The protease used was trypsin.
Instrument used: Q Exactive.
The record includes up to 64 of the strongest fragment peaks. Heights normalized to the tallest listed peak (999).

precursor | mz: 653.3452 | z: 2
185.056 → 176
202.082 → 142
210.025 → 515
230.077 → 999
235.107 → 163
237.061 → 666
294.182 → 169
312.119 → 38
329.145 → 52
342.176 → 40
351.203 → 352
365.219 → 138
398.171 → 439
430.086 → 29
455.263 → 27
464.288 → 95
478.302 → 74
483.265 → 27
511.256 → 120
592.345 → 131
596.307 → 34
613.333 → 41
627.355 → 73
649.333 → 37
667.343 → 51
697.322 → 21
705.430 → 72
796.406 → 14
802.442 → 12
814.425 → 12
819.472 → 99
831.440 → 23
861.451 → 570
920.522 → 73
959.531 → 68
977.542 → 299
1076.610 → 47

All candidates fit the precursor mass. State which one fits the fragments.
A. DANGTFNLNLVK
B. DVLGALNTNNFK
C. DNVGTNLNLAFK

Choice C (DNVGTNLNLAFK). Matched b and y ions by option: 0 for A, 1 for B and 11 for C.

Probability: 99%
Ions assigned:
m/z 294.182: y2
m/z 365.219: y3
m/z 478.302: y4
m/z 592.345: y5
m/z 705.430: y6
m/z 819.472: y7
m/z 920.522: y8
m/z 977.542: y9
m/z 1076.610: y10
m/z 230.077: b2
m/z 329.145: b3
m/z 802.442: y7-NH3
m/z 959.531: y9-H2O
m/z 312.119: b3-NH3
m/z 697.322: b7-NH3
m/z 202.082: a2
m/z 342.176: NLN internal
m/z 455.263: NLNL internal